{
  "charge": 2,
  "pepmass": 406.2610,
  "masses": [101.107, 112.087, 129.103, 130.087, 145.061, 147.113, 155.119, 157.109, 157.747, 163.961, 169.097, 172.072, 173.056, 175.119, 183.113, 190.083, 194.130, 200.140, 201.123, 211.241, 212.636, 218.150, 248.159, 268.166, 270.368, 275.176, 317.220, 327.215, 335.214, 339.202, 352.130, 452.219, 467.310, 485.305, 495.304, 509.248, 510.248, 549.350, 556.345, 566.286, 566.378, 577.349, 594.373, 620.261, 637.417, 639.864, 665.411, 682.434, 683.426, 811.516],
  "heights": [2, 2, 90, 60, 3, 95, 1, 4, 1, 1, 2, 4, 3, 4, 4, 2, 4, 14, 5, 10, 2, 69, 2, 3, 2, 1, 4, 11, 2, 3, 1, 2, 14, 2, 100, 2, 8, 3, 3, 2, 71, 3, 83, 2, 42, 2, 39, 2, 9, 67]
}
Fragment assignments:
147.113,y1 +K
218.150,y2 +A
317.220,y3 +V
485.305,y5 +PA
556.345,y6 +A
327.215,b3 +RVA
212.636,b4^2+ +P
495.304,b5 +A
248.159,b5^2+
594.373,b6 +V
665.411,b7 +A
129.103,y1-H2O
130.087,y1-NH3
200.140,y2-H2O
201.123,y2-NH3
577.349,b6-NH3
467.310,a5
566.378,a6
637.417,a7
811.516,parent
169.097,internal-AP
268.166,internal-VAP
339.202,internal-VAPA
101.107,imm. K
112.087,imm. R-NH3
Candidates: {"RVAPAVAK": "99%"}
Calculated mass: 810.5076 Da
Precursor mass error: -0.2 ppm
Bond coverage: 6 of 7
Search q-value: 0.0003
Source protein: Bifunctional malic/malolactic enzyme (ytsJ, O34962)
Location: 370-377
Order not shown by the fragments: R1-V2

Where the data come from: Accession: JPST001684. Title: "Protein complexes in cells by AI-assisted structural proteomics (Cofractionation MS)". Sample organism: Bacillus subtilis subsp. subtilis str. 168. The sample: strain: 168. The protease used was trypsin. The experiment used Q Exactive as its mass spectrometer.